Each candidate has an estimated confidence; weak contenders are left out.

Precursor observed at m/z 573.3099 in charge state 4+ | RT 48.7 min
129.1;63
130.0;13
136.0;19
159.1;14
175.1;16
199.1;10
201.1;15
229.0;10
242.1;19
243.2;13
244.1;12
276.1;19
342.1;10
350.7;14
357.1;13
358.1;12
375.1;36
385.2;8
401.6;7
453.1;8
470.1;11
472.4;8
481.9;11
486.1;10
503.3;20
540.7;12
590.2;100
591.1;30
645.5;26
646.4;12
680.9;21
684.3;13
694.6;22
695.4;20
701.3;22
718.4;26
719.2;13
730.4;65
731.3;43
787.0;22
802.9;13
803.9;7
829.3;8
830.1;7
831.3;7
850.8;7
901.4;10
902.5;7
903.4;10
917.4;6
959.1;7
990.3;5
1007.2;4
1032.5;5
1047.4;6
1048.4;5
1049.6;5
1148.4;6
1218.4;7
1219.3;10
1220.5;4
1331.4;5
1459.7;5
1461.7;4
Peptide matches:
1. IKDLEASNDRFVALQSQVTR (near certain)
Chemical formula: C98H164N30O33 | Explained intensity: 50% | Backbone bonds with an ion: 11 of 19 | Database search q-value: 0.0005 | Precursor neutral mass: 2289.210 Da | Residues whose order the peaks leave open: I1-K2, E5-V12
Interpreted peaks:
y1: 175.1
b2: 242.1
y2: 276.1
b3: 357.1
y3: 375.1
b4-NH3: 453.1
b4: 470.1
y4-NH3: 486.1
y4: 503.3
y5: 590.2
y5 M+1: 591.1
b11^2 or y17^3: 645.5
b12^2: 694.6
y6-NH3 or y12-H2O^2: 701.3
y6: 718.4
y6 M+1: 719.2
b13^2: 730.4
b14^2: 787.0
y7: 831.3
b15^2: 850.8
b19-H2O^2: 1049.6
b13: 1459.7

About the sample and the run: Organism: Xenopus laevis. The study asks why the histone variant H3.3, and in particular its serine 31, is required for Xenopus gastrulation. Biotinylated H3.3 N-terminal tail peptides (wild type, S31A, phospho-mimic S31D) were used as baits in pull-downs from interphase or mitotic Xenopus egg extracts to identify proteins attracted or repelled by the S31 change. Sample details: material: egg extract; extract: biotinylated H3.3 N-terminal tail peptide pull-down, streptavidin beads. Protease for the digest: trypsin. Fragmentation: HCD; instrument: Orbitrap Fusion. Fragment tolerance: 0.5 m/z.